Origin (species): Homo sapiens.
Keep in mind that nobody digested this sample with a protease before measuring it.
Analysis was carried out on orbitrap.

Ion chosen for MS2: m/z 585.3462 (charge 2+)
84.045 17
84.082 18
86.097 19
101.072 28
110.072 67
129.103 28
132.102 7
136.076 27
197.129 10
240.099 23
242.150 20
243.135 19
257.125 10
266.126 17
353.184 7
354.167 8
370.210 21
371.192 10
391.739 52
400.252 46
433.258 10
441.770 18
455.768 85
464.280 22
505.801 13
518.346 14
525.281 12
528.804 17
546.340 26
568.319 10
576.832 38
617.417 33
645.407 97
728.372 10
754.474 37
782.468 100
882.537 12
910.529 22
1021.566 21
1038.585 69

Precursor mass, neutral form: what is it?
1168.678 Da [(m/z − 1.00728) × 2].

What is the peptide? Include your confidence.
RYLIVHQQI (0.99)

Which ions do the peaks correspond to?
132.102 (y1); 525.281 (y4); 433.258 (b3); 546.340 (b4); 645.407 (b5); 782.468 (b6); 391.739 (b6++); 910.529 (b7); 455.768 (b7++); 1038.585 (b8); 242.150 (y2-H2O); 243.135 (y2-NH3); 370.210 (y3-H2O); 371.192 (y3-NH3); 1021.566 (b8-NH3); 518.346 (a4); 617.417 (a5); 754.474 (a6); 882.537 (a7); 576.832 (precursor-NH3++); 257.125 (internal QQ); 266.126 (internal HQ); 84.045 (Imm-Q-NH3); 86.097 (Imm-L/I); 101.072 (Imm-Q); 110.072 (Imm-H); 136.076 (Imm-Y)

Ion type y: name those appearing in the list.
y1 and y4.

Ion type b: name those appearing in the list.
b3, b4, b5, b6, b7 and b8.

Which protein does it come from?
Zinc finger protein 432 (ZNF432, O94892), residues 554 to 562.